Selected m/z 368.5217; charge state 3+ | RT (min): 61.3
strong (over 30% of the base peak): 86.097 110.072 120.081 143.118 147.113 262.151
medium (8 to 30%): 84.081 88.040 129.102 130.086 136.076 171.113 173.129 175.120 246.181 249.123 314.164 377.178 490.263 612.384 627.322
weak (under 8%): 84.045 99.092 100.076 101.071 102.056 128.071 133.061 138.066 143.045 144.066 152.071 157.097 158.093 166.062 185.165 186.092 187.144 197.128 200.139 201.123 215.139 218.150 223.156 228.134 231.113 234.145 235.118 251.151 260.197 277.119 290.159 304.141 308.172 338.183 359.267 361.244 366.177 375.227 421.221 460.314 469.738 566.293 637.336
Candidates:
1. FESLHLDSR: almost certain
Formula: C48H74N14O16
Calculated monoisotopic mass: 1102.5407 Da
Backbone bonds with an ion: 6 of 8
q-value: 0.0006
Protein: plant cystathionine gamma-synthase (cbl-1, O02215)
Residues: 59-67
Organism: Caenorhabditis elegans
Observed mass: 1102.543 Da
Identified fragments: 84.045 is imm(E-H2O); 86.097 is imm(L/I); 88.040 is imm(D); 102.056 is imm(E); 110.072 is imm(H); 120.081 is imm(F); 158.093 is y1-NH3; 173.129 is internal SL-CO; 175.120 is y1; 201.123 is internal SL; 223.156 is internal LH-CO; 249.123 is a2; 251.151 is internal LH; 262.151 is y2; 277.119 is b2; 314.164 is y5^2+; 338.183 is internal SLH; 366.177 is internal HLD; 377.178 is y3; 469.738 is y8-H2O^2+; 490.263 is y4; 627.322 is y5

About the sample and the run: Organisms in this study: Caenorhabditis elegans and Homo sapiens. The peptides result from digestion with trypsin. Instrument and fragmentation method: Q Exactive HF, HCD.